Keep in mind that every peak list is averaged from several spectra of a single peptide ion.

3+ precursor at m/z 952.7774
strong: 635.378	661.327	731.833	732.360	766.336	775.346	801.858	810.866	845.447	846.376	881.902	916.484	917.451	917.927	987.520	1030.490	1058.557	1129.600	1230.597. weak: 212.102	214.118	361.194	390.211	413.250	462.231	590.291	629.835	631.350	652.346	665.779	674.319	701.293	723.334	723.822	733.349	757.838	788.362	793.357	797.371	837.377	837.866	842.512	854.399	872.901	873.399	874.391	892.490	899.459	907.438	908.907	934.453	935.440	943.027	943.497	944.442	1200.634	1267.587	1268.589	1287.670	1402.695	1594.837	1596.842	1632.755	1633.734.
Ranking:
* [+43.0058]-LAQM[+15.9949]QQLSHQDDDSAAAAALAAQTGER | 95%
* [+43.0058]-LAQMQQLSH[+15.9949]QDDDSAAAAALAAQTGER | 5%
Mods: carbamylation on the N-terminus and oxidation on M4 | Chemical formula: C114H186N38O46S | Calculated monoisotopic mass: 2855.3104 Da | Bonds covered: 13 of 26 | Order taken from the database: L1-Q10, T24-R27
Labelled peaks for the leading candidate:
- int(AAA), 214.118
- y4, 462.231
- y5, 590.291
- y6, 661.327
- y7, 732.360
- y8, 845.447
- y9-NH3, 899.459
- y9, 916.484
- y10, 987.520
- y11, 1058.557
- y12, 1129.600
- y13, 1200.634
- b25-NH3^2, 1268.589
- y14, 1287.670
- y15, 1402.695
- y17, 1632.755
- y17 iso1, 1633.734

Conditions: Material from Escherichia coli was analysed. Ion dissociation was performed by HCD.